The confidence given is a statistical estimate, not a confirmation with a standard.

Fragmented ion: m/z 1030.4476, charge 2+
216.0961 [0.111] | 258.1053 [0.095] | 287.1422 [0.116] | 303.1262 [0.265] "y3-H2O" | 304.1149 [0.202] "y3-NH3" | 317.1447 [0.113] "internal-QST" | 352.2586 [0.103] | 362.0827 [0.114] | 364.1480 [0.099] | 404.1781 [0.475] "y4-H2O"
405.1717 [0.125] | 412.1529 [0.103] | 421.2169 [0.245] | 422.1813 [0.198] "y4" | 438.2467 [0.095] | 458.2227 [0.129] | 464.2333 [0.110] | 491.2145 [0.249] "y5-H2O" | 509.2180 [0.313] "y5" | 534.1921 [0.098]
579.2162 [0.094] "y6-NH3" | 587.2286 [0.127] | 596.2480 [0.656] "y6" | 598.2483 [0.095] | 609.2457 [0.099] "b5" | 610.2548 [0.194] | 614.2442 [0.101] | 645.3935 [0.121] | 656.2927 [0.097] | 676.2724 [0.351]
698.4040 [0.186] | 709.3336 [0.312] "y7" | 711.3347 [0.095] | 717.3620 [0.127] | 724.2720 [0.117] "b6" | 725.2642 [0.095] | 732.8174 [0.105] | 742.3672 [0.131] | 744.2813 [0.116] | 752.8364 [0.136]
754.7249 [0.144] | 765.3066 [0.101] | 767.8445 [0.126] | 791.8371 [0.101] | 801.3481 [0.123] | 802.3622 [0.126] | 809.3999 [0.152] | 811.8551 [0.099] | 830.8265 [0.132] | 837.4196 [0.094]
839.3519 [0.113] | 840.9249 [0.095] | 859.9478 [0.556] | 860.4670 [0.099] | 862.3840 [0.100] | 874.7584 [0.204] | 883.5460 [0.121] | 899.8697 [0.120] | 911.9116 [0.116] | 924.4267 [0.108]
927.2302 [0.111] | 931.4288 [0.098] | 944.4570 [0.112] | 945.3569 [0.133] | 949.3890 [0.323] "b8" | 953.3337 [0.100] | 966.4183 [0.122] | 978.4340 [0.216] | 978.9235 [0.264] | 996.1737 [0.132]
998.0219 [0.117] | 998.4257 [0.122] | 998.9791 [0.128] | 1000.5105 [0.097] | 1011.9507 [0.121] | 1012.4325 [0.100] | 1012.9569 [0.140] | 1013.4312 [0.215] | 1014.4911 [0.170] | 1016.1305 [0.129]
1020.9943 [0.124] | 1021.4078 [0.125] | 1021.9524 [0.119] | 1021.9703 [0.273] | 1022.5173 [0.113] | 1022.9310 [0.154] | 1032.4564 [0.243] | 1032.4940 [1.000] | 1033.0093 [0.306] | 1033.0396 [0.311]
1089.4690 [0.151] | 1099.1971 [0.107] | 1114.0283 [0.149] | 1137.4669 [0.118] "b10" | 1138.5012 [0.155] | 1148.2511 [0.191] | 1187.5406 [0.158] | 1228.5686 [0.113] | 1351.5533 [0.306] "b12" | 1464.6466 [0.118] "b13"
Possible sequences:
  FGPFC(+57.02)DPQSTDVISSTQSS | 0.90
Formula: C87H130N22O34S; Calculated mass: 2058.8841 Da; Backbone bonds with an ion: 8 of 18; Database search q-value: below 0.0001; From protein: Activating transcription factor 7-interacting protein 1 (ATF7IP, Q6VMQ6); Precursor neutral mass: 2058.881 Da; Order not shown by the fragments: F1-C5, P7-Q8, S9-T10, D11-V12, T16-S19

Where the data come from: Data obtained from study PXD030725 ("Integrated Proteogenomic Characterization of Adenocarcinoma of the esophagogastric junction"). The sample was taken from Homo sapiens. Recorded for this sample: material: esophagogastric junction tissue. The sample was digested using trypsin. Instrument | autoflex.